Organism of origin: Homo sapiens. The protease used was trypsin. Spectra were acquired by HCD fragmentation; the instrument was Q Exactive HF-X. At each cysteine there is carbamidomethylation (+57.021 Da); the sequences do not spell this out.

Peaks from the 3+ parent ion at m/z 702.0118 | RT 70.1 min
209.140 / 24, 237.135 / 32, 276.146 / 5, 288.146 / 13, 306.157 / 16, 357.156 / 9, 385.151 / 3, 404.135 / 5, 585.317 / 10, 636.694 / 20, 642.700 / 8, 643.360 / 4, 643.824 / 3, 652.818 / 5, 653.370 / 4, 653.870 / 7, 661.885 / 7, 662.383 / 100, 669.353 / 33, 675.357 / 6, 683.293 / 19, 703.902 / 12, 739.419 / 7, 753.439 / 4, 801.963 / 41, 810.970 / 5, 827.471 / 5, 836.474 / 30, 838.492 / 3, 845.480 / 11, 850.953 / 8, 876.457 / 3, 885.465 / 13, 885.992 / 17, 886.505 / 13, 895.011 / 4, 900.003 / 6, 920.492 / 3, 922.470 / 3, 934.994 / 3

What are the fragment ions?
y6: 739.419
y7 +V: 838.492
y11^2+: 662.383
y14^2+ +PVT(ph): 850.953
b2 +HV: 237.135
b3 +S(ph): 404.135
y11-H2O^2+: 653.370
y11-NH3^2+: 653.870
y12-H3PO4^2+: 703.902
y13-H3PO4^2+: 753.439
y14-H3PO4^2+: 801.963
y15-H3PO4^2+: 885.465
y16-H3PO4^2+: 934.994
b3-H3PO4: 306.157
a2: 209.140
precursor-H3PO4^3+: 669.353

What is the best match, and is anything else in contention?
  HVS(ph)PVT(ph)PPR(+6)EVPIYANR(+6) (firm, 99%)

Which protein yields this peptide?
Disintegrin and metalloproteinase domain-containing protein 9 (ADAM9, Q13443), residues 756 to 772.

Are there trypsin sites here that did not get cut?
None were missed.